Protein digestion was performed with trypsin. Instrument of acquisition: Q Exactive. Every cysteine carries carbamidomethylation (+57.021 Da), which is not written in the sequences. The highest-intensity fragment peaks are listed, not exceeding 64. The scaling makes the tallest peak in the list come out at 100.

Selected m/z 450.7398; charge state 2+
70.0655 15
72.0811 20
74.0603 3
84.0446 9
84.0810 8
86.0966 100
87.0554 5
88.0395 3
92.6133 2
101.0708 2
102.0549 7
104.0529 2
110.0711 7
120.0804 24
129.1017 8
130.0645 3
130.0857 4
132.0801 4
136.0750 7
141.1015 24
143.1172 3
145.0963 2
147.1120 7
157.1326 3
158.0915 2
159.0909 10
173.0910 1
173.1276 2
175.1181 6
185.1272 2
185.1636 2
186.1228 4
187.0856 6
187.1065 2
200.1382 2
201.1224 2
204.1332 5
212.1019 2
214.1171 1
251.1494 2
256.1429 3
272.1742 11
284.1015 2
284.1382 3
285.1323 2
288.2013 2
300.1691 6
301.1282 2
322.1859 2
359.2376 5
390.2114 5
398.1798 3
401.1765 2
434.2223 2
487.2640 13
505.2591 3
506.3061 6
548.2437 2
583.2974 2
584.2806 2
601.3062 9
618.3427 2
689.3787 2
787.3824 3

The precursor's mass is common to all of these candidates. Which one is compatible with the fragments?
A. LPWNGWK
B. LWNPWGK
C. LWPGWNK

It's B: LWNPWGK. Per candidate, the matched b and y ions number 3 for A, 7 for B and 4 for C.

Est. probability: 0.99
Matched peaks:
  147.1120 y1
  204.1332 y2
  390.2114 y3
  487.2640 y4
  601.3062 y5
  787.3824 y6
  300.1691 b2
  129.1017 y1-H2O
  130.0857 y1-NH3
  186.1228 y2-H2O
  187.1065 y2-NH3
  584.2806 y5-NH3
  272.1742 a2
  212.1019 NP internal
  256.1429 PW-CO internal
  284.1382 PW internal
  301.1282 WN internal
  398.1798 WNP internal
  70.0655 imm(P)
  84.0810 imm(K-NH3)
  86.0966 imm(L/I)
  87.0554 imm(N)
  159.0909 imm(W)